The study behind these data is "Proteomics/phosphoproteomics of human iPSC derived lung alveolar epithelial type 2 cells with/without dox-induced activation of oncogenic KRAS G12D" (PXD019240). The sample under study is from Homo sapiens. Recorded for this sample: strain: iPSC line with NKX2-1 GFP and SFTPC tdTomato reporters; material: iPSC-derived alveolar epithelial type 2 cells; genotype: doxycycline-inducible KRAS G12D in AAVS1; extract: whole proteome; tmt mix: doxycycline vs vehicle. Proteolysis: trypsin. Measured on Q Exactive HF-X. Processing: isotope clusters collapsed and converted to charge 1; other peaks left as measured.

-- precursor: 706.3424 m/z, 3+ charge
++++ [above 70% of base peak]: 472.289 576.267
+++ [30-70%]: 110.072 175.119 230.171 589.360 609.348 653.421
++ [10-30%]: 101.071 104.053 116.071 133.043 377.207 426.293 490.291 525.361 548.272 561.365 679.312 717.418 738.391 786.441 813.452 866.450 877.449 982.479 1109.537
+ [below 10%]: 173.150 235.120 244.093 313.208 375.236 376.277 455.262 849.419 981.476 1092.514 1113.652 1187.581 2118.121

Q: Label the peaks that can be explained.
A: 101.071 (immonium Q), 104.053 (immonium M), 110.072 (immonium H), 133.043 (immonium C(cam)), 175.119 (y1), 230.171 (cleaved tag), 235.120 (HP internal), 244.093 (QD internal), 375.236 (y3), 377.207 (b1), 426.293 (b2-CH4SO), 455.262 (y4-NH3), 472.289 (y4), 490.291 (b2), 525.361 (b3-CH4SO), 561.365 (a3), 589.360 (b3), 609.348 (y5), 653.421 (b4-CH4SO), 717.418 (b4), 738.391 (y6), 813.452 (b5-CH4SO), 849.419 (y7-NH3), 866.450 (y7), 877.449 (b5), 981.476 (y8), 1092.514 (y9-NH3), 1109.537 (y9), 1187.581 (b8-CH4SO)

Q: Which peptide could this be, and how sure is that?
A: (+229.16)-M(+15.99)LVQC(+57.02)MQDQEHPSIR (confidence 0.99)